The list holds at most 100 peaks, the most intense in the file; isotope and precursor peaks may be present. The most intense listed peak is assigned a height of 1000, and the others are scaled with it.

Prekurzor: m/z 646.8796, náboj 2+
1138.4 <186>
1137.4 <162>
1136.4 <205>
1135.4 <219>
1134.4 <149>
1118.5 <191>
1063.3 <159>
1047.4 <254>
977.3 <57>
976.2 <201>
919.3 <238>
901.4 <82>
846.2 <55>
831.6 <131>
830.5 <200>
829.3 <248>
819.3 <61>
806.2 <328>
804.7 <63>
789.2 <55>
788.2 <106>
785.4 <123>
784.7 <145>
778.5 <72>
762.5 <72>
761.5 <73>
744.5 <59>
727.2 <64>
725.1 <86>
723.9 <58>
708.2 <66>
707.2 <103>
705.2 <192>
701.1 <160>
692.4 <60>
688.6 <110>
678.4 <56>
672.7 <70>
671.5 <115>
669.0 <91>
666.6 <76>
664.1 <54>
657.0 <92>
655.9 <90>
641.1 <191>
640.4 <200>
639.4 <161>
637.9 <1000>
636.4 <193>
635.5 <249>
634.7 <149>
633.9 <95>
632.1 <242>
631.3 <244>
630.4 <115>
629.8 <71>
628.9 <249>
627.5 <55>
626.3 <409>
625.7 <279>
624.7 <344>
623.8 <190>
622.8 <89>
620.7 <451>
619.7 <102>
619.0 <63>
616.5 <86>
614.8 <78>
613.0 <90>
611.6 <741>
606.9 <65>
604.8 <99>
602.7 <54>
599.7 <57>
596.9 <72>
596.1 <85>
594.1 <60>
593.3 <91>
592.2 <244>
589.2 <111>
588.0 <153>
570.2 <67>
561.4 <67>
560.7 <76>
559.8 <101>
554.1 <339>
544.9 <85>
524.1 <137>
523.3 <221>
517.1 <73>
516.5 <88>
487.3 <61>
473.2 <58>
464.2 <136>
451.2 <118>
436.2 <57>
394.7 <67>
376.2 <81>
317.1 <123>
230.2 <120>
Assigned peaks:
637.9  precursor-H2O^2
806.2  b5
1047.4  b7
829.3  y7
592.2  b3
919.3  b6
976.2  y8
705.2  b4
1118.5  b8
701.1  y6
464.2  b2
317.1  b1
788.2  b5-H2O
593.3  b3 iso1
901.4  b6-H2O
570.2  y5-H2O
977.3  y8 iso1
436.2  a2
Peptide: [TMT6plex]-SFQLTLQAR
Match probability: 0.99
Mods: a TMT 6/10/11-plex tag on the N-terminus
Theoretical neutral mass: 1291.7451 Da
Explained intensity: 26%
Measured neutral mass: 1291.745 Da
Order not shown by the fragments: none

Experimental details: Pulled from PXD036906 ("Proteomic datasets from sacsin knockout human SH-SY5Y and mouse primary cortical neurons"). Species of origin: Mus musculus. For digestion, trypsin was used. Ion dissociation was performed by CID. Low-resolution MS/MS; allow 0.5 m/z on fragment masses.